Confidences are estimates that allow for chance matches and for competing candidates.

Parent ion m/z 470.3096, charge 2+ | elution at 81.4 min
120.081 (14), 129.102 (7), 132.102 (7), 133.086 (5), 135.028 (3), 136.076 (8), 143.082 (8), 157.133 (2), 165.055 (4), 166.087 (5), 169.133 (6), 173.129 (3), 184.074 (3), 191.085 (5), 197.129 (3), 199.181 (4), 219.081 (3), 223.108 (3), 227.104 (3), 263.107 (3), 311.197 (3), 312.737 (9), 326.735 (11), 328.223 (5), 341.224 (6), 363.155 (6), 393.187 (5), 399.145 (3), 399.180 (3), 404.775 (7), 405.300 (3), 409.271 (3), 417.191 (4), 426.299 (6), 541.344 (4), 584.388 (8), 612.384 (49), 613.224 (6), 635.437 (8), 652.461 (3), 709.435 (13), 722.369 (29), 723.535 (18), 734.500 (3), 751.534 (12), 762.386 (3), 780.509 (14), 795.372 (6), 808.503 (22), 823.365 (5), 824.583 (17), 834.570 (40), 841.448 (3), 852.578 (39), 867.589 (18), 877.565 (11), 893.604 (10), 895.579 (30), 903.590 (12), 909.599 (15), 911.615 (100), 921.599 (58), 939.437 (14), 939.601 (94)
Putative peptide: KWILAPVI
Reliability: 55%
Observed mass: 938.605 Da
Peak labels:
132.10,y_1
328.22,y_3
541.34,b_4
584.39,a_5
612.38,b_5
709.44,b_6
780.51,a_7
808.50,b_7
939.60,prec

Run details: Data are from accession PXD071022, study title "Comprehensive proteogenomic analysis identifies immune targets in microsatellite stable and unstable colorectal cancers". Material from Homo sapiens was analysed. Sample details: material: primary tumor tissue (colon); clinical group: colorectal adenocarcinoma; extract: HLA class I peptides (W6/32 immunoprecipitation). These are peptides measured without any protease digest. The instrument used was Orbitrap Ascend.